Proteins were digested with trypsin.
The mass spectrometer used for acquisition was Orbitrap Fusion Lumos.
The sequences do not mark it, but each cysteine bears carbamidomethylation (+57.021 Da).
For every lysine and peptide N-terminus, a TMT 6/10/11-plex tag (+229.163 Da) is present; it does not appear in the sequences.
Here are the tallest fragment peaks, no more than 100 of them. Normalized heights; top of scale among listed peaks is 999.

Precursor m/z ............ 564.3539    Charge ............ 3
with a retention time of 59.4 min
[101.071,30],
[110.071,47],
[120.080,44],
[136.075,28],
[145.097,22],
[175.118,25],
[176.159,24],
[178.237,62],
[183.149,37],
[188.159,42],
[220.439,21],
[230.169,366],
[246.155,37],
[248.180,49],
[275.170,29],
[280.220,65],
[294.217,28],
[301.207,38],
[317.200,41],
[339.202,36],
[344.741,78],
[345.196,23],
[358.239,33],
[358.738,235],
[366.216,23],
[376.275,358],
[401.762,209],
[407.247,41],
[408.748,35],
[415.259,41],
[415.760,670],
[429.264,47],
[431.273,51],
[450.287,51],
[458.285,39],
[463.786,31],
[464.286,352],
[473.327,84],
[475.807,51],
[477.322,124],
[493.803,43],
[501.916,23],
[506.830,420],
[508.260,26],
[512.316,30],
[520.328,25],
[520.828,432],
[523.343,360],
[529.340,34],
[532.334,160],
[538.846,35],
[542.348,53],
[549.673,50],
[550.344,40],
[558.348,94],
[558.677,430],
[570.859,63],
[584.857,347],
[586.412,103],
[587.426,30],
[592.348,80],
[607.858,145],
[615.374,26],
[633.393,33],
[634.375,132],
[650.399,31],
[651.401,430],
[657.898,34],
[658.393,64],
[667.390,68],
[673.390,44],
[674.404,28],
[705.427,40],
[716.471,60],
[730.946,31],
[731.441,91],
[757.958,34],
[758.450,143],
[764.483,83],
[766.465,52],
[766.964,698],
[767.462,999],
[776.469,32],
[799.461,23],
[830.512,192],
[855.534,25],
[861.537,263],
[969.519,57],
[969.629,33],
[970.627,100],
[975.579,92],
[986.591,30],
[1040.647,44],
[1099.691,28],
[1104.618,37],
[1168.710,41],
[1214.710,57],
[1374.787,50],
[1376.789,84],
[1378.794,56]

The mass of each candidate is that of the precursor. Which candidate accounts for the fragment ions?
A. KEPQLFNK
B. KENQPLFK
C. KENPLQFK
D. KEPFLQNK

C, that is, KENPLQFK. Ion types: b and y; matched: 8 for A, 15 for B, 20 for C and 8 for D.

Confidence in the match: 99%
Annotation:
101.071	imm Q
120.080	imm F
230.169	intact tag
294.217	b1(2+)
339.202	int(PLQ)
358.738	b2(2+)
376.275	y1
407.247	b3-NH3(2+)
415.760	b3(2+)
431.273	y5(2+)
464.286	b4(2+)
512.316	b5-NH3(2+)
520.828	b5(2+)
523.343	y2
558.348	parent-H2O(3+)
558.677	parent-NH3(3+)
584.857	b6(2+)
587.426	b1
633.393	y3-H2O
634.375	y3-NH3
651.401	y3
658.393	b7(2+)
716.471	b2
764.483	y4
830.512	b3
861.537	y5
975.579	y6
1040.647	b5
1104.618	y7
1168.710	b6